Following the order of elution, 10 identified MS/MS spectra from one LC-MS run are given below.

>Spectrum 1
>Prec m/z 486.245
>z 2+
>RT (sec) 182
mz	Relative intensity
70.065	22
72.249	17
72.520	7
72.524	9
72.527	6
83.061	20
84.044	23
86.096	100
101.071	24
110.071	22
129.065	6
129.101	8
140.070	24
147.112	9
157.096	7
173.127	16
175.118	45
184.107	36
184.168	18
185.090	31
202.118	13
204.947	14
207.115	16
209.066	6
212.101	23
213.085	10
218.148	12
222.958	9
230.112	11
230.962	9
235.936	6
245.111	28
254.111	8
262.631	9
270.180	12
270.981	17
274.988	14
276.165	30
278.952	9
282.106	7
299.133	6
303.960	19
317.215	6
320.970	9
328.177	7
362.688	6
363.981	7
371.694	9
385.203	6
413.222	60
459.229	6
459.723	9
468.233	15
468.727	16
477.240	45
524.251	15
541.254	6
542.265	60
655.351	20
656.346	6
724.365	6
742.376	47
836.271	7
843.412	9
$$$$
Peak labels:
mz,ion
175.118,y1 +R
276.165,y2 +T
413.222,y3 +H
542.265,y4 +E
655.351,y5 +L
328.177,y5²⁺
742.376,y6 +S
371.694,y6²⁺
230.112,b2 +QT
524.251,y4-H2O
262.631,y4-H2O²⁺
724.365,y6-H2O
362.688,y6-H2O²⁺
212.101,b2-H2O
213.085,b2-NH3
299.133,b3-H2O
541.254,b5-H2O
101.071,a1
202.118,a2
477.240,parent-H2O²⁺
84.044,imm E-H2O
86.096,imm L/I
110.071,imm H
Likeliest peptide: QTSLEHTR
Confidence in the match: secure
Other possibilities: n/a
Theoretical neutral mass: 970.4832 Da; Intensity explained: 53%; Source protein: Elongation factor G (fusA, A0A0K2G9I2); Residues the ladder does not order: Q1-T2

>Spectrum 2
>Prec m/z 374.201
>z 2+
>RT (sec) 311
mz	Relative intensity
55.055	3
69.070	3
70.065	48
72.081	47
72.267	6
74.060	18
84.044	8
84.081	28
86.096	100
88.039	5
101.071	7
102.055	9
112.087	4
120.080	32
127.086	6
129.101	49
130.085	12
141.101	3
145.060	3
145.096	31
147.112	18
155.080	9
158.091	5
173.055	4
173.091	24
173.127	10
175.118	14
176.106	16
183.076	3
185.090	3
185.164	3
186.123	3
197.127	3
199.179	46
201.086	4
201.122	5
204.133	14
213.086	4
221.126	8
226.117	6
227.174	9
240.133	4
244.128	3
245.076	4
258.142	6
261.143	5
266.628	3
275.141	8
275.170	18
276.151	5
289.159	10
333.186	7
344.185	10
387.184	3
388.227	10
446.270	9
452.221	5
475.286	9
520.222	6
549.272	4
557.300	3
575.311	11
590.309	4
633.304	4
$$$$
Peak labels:
mz,ion
175.118,y1 +R
333.186,y3 +SA
446.270,y4 +L
575.311,y5 +E
173.091,b2 +TA
158.091,y1-NH3
557.300,y5-H2O
155.080,b2-H2O
74.060,a1
145.096,a2
84.044,imm E-H2O
86.096,imm L/I
102.055,imm E
112.087,imm R-NH3
Likeliest peptide: TAELSAR
Confidence in the match: probable
Other possibilities: n/a
Theoretical neutral mass: 746.3923 Da; Intensity explained: 32%; Source protein: tRNA threonylcarbamoyladenosine biosynthesis protein TsaE (NITMOv2_4472, A0A0K2GIT3); Residues the ladder does not order: T1-A2, S5-A6

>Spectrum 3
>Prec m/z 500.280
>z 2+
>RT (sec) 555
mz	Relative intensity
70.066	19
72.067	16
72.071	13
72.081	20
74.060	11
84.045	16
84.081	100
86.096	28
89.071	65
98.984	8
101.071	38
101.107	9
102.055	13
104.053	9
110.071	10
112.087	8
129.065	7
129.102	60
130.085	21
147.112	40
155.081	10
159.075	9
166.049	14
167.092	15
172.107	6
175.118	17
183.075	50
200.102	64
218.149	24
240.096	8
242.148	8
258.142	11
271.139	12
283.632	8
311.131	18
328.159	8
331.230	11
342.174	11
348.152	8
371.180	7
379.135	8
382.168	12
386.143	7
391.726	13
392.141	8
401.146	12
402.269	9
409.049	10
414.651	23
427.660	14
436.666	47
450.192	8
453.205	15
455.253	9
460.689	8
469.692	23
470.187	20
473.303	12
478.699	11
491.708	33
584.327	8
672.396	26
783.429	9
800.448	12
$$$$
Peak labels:
mz,ion
147.112,y1 +K
218.149,y2 +A
331.230,y3 +L
402.269,y4 +A
473.303,y5 +A
672.396,y7 +AQ
800.448,y8 +Q
200.102,b2 +AQ
328.159,b3 +Q
129.102,y1-H2O
130.085,y1-NH3
783.429,y8-NH3
183.075,b2-NH3
311.131,b3-NH3
382.168,b4-NH3
172.107,a2
271.139,int AQA
342.174,int AQAA
84.045,imm Q-NH3
84.081,imm K-NH3
86.096,imm L/I
101.071,imm Q
101.107,imm K
Likeliest peptide: AQQAQAALAK
Confidence in the match: secure
Other possibilities: n/a
Theoretical neutral mass: 998.5509 Da; Intensity explained: 50%; Source protein: Putative RND efflux system, membrane fusion protein (NITMOv2_0021, A0A0K2G6B4); Residues the ladder does not order: A1-Q2, A4-Q5

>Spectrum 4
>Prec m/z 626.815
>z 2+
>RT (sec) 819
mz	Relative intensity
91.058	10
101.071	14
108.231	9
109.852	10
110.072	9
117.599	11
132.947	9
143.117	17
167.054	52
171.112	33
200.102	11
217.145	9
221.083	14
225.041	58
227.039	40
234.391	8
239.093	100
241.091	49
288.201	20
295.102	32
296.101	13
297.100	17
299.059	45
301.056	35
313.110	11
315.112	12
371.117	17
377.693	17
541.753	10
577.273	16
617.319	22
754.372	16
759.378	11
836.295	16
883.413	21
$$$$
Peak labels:
mz,ion
288.201,y2 +IR
617.319,y5 +AEE
754.372,y6 +H
377.693,y6²⁺
883.413,y7 +E
541.753,y9²⁺ +AQ
577.273,y10²⁺ +A
171.112,b2 +VA
143.117,a2
101.071,imm Q
110.072,imm H
Likeliest peptide: VAAQEHAEEIR
Confidence in the match: secure
Other possibilities: n/a
Theoretical neutral mass: 1251.6208 Da; Intensity explained: 24%; Source protein: tRNA (guanine-N(1)-)-methyltransferase (trmD, A0A0K2GH73); Residues the ladder does not order: A3-Q4, A7-E9, I10-R11

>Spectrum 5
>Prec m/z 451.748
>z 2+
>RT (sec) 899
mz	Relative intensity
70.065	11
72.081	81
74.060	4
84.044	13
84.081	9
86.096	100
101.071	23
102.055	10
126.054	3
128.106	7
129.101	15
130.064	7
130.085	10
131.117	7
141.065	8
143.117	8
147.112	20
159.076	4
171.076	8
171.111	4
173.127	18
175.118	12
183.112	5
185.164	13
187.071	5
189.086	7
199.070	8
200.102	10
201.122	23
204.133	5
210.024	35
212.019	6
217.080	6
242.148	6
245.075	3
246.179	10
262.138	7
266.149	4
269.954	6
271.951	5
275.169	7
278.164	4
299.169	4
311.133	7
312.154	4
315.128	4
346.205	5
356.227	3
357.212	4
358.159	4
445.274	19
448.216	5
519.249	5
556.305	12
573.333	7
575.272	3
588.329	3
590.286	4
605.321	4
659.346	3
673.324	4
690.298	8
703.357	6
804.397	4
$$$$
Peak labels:
mz,ion
147.112,y1 +K
246.179,y2 +V
445.274,y4 +AQ
573.333,y5 +Q
217.080,b2 +ES
129.101,y1-H2O
130.085,y1-NH3
356.227,y3-H2O
357.212,y3-NH3
556.305,y5-NH3
199.070,b2-H2O
312.154,b3-H2O
102.055,a1
189.086,a2
173.127,int SL-CO
183.112,int SL-H2O
200.102,int QA
201.122,int SL
242.148,int LQ
299.169,int AQV
72.081,imm V
84.044,imm E-H2O
84.081,imm K-NH3
86.096,imm L/I
101.071,imm Q
Likeliest peptide: ESLQAQVK
Confidence in the match: secure
Other possibilities: n/a
Theoretical neutral mass: 901.4869 Da; Intensity explained: 63%; Source protein: Putative Acriflavine resistance protein acrA (NITMOv2_0595, A0A0K2G7T2); Residues the ladder does not order: E1-S2, A5-Q6
Likely also present: ADQAAWDK, charge 2, m/z 452.71; its peaks: b2 187.071, y2 262.138, b3 315.128, y3 448.216, y4 519.249, y5 590.286

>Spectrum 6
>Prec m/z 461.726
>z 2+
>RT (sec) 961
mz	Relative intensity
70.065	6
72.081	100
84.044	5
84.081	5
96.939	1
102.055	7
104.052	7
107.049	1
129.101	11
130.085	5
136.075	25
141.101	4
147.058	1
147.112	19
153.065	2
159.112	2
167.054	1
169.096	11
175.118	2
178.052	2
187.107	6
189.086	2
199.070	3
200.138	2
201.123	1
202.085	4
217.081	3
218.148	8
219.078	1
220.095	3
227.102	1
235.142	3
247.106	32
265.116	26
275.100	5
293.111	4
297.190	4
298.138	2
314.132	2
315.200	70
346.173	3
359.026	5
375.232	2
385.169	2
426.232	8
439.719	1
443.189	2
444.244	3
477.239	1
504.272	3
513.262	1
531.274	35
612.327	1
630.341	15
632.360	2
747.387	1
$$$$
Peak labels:
mz,ion
147.112,y1 +K
218.148,y2 +A
315.200,y3 +P
444.244,y4 +E
531.274,y5 +S
630.341,y6 +V
293.111,b2 +EY
129.101,y1-H2O
130.085,y1-NH3
200.138,y2-H2O
201.123,y2-NH3
297.190,y3-H2O
426.232,y4-H2O
513.262,y5-H2O
612.327,y6-H2O
275.100,b2-H2O
102.055,a1
265.116,a2
141.101,int PA-CO
159.112,int VS-CO
169.096,int PA
187.107,int VS
189.086,int SE-CO
199.070,int SE-H2O
217.081,int SE
227.102,int EP
298.138,int EPA
314.132,int SEP
385.169,int SEPA
70.065,imm P
72.081,imm V
84.044,imm E-H2O
84.081,imm K-NH3
136.075,imm Y
Likeliest peptide: EYVSEPAK
Confidence in the match: secure
Other possibilities: n/a
Theoretical neutral mass: 921.4444 Da; Intensity explained: 83%; Source protein: Pyruvate:ferredoxin oxidoreductase, beta subunit (porB, A0A0K2G8G1); Residues the ladder does not order: E1-Y2

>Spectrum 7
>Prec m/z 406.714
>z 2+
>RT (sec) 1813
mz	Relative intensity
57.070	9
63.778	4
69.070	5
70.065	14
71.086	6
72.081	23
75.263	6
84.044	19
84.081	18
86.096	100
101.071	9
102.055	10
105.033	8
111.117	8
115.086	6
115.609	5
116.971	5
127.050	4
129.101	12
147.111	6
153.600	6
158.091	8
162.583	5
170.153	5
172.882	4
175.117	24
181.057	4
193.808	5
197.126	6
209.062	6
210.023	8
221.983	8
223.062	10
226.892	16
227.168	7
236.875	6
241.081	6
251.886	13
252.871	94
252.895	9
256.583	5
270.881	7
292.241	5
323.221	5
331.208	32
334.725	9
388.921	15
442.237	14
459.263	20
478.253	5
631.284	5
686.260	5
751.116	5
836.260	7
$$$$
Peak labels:
mz,ion
175.117,y1 +R
331.208,y3 +GV
459.263,y4 +Q
241.081,b2 +(pyro)-QE
158.091,y1-NH3
442.237,y4-NH3
84.044,a1
72.081,imm V
86.096,imm L/I
101.071,imm Q
102.055,imm E
Likeliest peptide: (pyro)-QEIQGVR
Confidence in the match: probable
Other possibilities: n/a
Theoretical neutral mass: 811.4188 Da; Intensity explained: 40%; Source protein: Uncharacterized protein (NITMOv2_4420, A0A0K2GIM0); Residues the ladder does not order: Q1-E2, G5-V6

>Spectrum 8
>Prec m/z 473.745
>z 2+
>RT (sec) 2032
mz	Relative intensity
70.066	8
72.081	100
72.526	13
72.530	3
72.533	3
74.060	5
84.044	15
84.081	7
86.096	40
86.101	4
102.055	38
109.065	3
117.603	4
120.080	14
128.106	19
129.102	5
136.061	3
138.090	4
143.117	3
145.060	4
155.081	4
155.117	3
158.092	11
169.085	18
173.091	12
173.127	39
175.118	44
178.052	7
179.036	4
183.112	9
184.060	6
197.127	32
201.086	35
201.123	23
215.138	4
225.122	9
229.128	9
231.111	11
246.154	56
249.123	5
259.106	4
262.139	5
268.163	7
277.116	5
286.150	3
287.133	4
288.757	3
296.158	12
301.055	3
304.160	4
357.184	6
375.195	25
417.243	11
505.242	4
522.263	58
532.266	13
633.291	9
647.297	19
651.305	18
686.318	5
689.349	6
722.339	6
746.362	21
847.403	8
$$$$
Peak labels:
mz,ion
175.118,y1 +R
304.160,y2 +E
417.243,y3 +L
532.266,y4 +D
647.297,y5 +D
746.362,y6 +V
847.403,y7 +T
201.123,b2 +VT
158.092,y1-NH3
286.150,y2-H2O
287.133,y2-NH3
183.112,b2-H2O
173.127,a2
72.081,imm V
74.060,imm T
84.044,imm E-H2O
86.096,imm L/I
102.055,imm E
Likeliest peptide: VTVDDLER
Confidence in the match: probable
Other possibilities: n/a
Theoretical neutral mass: 945.4767 Da; Intensity explained: 45%; Source protein: Putative cyclase (NITMOv2_2228, A0A0K2GCQ4); Residues the ladder does not order: none

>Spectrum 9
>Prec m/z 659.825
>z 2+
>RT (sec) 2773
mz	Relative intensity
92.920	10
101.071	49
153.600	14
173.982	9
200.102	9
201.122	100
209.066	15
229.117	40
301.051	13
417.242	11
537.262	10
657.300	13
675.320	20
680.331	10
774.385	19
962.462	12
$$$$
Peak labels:
mz,ion
417.242,y4
675.320,y6 +EE
774.385,y7 +V
962.462,y9 +ST
229.117,b2 +DL
657.300,y6-H2O
201.122,a2
200.102,int AQ
Likeliest peptide: DLQSTVEEAQAK
Confidence in the match: probable
Other possibilities: n/a
Theoretical neutral mass: 1317.6412 Da; Intensity explained: 63%; Source protein: Putative Heavy metal efflux pump, CzcA family, Acriflavine resistance protein B (NITMOv2_2410, A0A0K2GCY9); Residues the ladder does not order: D1-L2, S4-T5, A9-K12

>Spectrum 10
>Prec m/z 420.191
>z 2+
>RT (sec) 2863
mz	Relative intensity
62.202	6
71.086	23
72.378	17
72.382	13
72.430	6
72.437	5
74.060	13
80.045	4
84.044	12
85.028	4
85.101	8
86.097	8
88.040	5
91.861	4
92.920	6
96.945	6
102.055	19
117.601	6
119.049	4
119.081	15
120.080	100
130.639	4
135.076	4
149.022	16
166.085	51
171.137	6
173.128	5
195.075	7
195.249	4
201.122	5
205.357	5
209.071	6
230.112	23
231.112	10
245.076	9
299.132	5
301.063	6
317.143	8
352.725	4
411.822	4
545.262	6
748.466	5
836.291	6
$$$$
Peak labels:
mz,ion
166.085,y1 +F
230.112,b2 +TQ
317.143,b3 +S
545.262,b5 +LD
299.132,b3-H2O
74.060,a1
173.128,int SL-CO
201.122,int SL
245.076,int DE
84.044,imm E-H2O
86.097,imm L/I
88.040,imm D
102.055,imm E
120.080,imm F
Likeliest peptide: TQSLDEF
Confidence in the match: probable
Other possibilities: n/a
Theoretical neutral mass: 838.3709 Da; Intensity explained: 56%; Source protein: ACT domain-containing protein (NITMOv2_2302, A0A0K2GCP3); Residues the ladder does not order: T1-Q2, L4-D5

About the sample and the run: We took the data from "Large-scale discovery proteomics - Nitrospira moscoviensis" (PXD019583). Source species: Nitrospira moscoviensis. The digest was prepared with trypsin. Source instrument: Q Exactive.